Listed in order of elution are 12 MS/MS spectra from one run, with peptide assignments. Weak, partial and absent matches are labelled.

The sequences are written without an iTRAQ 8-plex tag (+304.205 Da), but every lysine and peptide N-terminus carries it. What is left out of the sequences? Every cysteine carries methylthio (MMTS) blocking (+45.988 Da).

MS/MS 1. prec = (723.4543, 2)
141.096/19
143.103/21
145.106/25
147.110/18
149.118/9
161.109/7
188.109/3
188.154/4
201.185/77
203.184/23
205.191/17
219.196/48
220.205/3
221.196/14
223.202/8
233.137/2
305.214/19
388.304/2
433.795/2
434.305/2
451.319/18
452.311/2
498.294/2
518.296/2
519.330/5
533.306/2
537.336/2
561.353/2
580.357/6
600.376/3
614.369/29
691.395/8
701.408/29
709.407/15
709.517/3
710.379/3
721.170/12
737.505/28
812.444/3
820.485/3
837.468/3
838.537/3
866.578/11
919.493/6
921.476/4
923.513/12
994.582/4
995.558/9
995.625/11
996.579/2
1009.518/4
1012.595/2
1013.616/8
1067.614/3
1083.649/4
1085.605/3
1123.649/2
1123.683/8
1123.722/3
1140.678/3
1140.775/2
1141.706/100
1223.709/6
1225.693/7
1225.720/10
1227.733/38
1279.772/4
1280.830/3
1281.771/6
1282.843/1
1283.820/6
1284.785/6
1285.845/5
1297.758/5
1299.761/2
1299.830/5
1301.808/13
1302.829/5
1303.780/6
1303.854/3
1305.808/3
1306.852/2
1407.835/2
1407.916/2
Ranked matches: unknown

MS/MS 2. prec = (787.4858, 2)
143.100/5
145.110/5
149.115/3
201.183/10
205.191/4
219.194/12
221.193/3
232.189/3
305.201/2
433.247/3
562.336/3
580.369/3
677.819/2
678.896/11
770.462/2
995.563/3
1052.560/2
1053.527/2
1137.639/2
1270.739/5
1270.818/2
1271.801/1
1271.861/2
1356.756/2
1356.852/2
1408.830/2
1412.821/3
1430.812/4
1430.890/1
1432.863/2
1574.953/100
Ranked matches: no confident match

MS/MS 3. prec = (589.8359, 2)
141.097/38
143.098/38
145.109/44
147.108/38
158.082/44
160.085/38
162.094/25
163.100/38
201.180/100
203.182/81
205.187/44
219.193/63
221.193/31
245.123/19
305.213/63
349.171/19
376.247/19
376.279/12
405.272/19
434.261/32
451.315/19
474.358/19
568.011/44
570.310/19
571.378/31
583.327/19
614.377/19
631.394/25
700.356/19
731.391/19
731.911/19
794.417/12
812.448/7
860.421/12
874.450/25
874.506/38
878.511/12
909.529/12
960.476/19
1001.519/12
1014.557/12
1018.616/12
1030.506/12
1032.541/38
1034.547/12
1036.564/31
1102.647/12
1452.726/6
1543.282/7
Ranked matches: no reliable match

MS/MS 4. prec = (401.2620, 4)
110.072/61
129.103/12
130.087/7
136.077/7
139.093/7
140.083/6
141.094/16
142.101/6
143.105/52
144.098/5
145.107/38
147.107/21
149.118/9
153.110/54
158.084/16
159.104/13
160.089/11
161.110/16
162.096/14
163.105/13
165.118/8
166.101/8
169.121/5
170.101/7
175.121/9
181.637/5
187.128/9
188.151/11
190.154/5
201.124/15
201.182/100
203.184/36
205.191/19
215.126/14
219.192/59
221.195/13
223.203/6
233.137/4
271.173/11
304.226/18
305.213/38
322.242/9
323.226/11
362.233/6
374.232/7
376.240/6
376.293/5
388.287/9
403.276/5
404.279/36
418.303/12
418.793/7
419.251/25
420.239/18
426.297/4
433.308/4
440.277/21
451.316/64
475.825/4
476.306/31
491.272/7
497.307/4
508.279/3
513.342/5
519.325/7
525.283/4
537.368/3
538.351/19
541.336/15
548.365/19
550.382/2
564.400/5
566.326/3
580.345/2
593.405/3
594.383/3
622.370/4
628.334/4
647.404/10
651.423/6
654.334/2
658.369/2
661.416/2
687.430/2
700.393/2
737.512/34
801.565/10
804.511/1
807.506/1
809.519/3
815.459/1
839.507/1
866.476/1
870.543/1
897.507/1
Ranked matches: unidentified

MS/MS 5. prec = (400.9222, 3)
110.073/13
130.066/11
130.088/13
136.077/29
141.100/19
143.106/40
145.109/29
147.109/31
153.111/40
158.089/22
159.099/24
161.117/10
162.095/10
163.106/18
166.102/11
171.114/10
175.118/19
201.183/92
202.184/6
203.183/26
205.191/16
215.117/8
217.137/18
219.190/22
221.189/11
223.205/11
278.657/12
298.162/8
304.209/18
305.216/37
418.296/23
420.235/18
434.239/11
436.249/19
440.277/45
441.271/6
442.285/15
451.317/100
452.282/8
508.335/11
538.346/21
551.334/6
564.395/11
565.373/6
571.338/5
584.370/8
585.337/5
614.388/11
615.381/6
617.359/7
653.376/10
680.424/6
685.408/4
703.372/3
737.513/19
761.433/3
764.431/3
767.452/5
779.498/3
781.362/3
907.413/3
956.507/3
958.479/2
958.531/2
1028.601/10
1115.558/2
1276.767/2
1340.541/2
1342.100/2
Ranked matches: not identified

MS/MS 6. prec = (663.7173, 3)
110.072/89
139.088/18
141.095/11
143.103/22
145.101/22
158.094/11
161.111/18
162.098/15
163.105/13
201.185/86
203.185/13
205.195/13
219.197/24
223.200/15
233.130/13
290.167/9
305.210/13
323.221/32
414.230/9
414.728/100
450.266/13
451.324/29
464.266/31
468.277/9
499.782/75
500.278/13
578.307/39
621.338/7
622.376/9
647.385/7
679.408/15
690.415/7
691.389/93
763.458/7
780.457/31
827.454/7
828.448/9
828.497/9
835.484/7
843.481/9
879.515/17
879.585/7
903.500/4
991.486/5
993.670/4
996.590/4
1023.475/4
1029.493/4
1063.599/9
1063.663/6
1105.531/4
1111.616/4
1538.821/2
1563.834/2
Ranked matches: unknown

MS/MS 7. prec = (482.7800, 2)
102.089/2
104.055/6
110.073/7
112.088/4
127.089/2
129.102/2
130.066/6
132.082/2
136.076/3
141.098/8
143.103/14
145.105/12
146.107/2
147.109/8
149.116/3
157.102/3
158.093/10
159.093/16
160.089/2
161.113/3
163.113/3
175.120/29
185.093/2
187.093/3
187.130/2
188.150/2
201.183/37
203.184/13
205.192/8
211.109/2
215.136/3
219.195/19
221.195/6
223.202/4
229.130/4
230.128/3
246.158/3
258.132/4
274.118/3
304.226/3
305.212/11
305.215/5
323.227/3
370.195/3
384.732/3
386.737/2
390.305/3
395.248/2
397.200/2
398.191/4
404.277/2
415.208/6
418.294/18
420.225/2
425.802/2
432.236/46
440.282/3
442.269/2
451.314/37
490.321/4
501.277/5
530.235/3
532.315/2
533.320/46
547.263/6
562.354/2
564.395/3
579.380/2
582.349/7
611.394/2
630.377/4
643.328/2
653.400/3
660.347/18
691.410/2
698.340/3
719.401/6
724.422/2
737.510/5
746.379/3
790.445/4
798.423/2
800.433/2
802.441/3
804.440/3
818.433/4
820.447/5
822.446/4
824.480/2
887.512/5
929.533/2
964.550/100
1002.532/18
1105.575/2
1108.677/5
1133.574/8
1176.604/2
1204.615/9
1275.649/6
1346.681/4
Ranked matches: none found

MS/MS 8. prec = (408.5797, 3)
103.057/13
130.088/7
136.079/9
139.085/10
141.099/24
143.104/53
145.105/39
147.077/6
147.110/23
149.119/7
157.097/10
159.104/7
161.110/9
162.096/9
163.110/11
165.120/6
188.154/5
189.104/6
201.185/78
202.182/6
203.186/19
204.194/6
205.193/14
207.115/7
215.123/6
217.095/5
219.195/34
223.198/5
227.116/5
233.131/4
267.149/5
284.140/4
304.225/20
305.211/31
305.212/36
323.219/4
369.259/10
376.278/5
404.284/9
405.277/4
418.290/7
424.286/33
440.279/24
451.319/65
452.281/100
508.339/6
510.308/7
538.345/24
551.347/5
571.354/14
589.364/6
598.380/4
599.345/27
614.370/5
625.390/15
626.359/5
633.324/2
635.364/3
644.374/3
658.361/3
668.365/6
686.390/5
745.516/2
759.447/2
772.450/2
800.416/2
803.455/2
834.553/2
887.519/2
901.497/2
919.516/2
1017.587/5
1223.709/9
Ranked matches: unassigned

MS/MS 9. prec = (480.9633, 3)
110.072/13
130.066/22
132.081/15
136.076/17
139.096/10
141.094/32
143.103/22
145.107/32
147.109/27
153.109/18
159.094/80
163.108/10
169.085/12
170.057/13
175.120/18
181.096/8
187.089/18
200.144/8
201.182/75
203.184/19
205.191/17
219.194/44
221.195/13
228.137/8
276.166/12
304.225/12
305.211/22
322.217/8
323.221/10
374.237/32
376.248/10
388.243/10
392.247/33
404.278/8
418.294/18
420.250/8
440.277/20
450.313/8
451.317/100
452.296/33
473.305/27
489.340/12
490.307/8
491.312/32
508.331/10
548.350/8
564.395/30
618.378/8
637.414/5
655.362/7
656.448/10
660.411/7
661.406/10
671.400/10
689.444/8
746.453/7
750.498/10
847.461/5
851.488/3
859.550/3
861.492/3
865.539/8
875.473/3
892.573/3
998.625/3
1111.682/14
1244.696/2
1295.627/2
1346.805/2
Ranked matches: unidentified

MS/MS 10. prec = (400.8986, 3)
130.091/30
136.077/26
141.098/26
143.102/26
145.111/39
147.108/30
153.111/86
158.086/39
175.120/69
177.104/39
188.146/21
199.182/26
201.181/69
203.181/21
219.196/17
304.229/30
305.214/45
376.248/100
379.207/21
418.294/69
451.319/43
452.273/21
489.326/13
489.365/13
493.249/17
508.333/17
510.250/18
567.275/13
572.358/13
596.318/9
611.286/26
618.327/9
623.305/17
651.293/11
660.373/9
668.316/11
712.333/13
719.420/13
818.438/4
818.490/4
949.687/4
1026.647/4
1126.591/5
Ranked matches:
1) ALTTMGFR [moderate, 80%]
Ions assigned: 175.120: y1+, 376.248: b1+, 379.207: y3+, 489.326: b2+, 510.250: y4+, 611.286: y5+, 712.333: y6+

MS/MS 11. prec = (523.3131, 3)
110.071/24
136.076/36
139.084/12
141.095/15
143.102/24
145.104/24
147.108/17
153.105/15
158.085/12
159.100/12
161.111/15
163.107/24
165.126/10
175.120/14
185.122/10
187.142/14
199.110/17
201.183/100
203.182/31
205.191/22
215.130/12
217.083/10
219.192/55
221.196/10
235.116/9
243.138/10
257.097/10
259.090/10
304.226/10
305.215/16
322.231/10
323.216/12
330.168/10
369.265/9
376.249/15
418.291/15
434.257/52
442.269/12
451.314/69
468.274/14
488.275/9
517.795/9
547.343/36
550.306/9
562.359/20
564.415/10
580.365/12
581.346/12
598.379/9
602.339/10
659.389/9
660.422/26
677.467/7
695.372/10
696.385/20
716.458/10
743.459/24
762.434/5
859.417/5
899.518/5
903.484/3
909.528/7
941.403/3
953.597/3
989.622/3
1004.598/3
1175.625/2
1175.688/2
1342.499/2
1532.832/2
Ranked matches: unknown

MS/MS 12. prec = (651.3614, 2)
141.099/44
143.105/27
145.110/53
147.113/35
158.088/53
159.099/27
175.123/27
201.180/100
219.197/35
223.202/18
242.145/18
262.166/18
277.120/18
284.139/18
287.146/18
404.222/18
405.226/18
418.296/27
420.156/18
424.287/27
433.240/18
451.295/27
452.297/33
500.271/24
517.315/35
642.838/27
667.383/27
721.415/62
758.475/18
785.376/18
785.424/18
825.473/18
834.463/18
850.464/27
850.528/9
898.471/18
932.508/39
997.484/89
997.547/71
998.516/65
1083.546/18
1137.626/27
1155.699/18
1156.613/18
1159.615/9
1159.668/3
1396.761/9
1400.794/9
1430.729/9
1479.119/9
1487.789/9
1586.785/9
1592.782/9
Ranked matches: no confident match

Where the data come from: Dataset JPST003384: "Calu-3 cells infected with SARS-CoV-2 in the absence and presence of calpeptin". The sample is from Homo sapiens. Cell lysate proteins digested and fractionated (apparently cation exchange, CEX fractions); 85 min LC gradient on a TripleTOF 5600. Sample conditions: strain: Calu-3; material: cells. Digestion: trypsin. The peptides were measured on TripleTOF 5600.